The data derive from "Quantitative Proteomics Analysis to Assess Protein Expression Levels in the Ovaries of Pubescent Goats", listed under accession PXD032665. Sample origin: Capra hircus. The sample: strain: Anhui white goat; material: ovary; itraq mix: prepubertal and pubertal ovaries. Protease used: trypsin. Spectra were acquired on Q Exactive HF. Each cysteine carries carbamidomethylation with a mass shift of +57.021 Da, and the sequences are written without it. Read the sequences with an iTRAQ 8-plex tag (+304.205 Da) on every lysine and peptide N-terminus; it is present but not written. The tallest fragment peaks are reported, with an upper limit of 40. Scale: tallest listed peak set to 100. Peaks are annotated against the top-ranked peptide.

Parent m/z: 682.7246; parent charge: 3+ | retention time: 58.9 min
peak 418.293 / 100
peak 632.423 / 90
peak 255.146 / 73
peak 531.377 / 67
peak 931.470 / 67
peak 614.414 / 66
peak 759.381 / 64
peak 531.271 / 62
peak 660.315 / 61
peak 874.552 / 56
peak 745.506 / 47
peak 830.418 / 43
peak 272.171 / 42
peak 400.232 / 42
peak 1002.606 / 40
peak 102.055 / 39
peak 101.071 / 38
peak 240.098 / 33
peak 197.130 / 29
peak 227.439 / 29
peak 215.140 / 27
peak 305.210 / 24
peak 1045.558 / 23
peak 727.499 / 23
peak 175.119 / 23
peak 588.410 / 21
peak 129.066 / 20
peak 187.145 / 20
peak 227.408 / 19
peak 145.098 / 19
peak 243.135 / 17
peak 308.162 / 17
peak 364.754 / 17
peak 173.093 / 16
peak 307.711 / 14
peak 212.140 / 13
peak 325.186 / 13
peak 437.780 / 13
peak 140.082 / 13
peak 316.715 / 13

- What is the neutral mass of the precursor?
  2045.152 Da = 3 × (m/z − 1.00728).

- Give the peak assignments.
  175.119 = y1 +R, 272.171 = y2 +P, 400.232 = y4 +GA, 531.271 = y5 +M, 660.315 = y6 +E, 759.381 = y7 +V, 830.418 = y8 +A, 931.470 = y9 +T, 418.293 = b1 +L, 531.377 = b2 +L, 632.423 = b3 +T, 745.506 = b4 +L, 874.552 = b5 +E, 1002.606 = b6 +Q, 255.146 = y2-NH3, 614.414 = b3-H2O, 727.499 = b4-H2O, 129.066 = int(GA), 145.098 = int(TA-CO), 173.093 = int(TA), 187.145 = int(LT-CO), 197.130 = int(LT-H2O), 215.140 = int(LT), 243.135 = int(LE), 101.071 = Imm-Q, 102.055 = Imm-E, 305.210 = tag ion

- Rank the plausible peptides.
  {"LLTLEQLTAVEMGAPR": "99%"}

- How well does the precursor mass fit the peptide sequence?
  Calculated m/z: 682.7239; error: +1.1 ppm.

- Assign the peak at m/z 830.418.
  Peak m/z 830.418 -> y8: the last 8 residues (AVEMGAPR), charge 1+.